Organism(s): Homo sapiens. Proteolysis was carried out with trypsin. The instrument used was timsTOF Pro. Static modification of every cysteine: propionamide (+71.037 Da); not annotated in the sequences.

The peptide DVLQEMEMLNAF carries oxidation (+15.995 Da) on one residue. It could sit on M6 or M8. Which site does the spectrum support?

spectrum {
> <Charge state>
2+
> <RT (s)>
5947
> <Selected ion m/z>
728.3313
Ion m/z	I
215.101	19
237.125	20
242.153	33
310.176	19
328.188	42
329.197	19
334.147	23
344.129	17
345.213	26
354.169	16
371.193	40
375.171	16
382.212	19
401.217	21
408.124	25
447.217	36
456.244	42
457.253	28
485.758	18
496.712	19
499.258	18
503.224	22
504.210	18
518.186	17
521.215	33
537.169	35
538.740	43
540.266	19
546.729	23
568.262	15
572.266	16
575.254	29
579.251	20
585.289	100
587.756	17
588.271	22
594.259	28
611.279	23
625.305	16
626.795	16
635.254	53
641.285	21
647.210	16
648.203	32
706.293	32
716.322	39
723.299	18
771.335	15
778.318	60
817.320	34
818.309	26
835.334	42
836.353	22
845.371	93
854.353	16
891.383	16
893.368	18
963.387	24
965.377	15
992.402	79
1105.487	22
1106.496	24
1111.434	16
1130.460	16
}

Answer: M8 (DVLQEMEM(ox)LNAF). ion(s): y5 at 611.279, b6 at 716.322 and b7 at 845.371 | fits: M8 | does not fit: M6.

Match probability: 99%
Assignments: 215.10 b2; 237.13 y2; 310.18 b3-H2O; 328.19 b3; 371.19 internal LQE; 375.17 internal M(ox)LN; 408.12 internal MEM(ox); 447.22 y4-NH3; 456.24 b4; 504.21 internal EM(ox)LN; 518.19 internal QEME; 537.17 internal EMEM(ox); 568.26 b5-NH3; 585.29 b5; 594.26 y5-NH3; 611.28 y5; 716.32 b6; 723.30 y6-NH3; 845.37 b7; 854.35 y7-NH3; 992.40 b8; 1105.49 b9; 1106.50 b9 13C; 1111.43 y9-NH3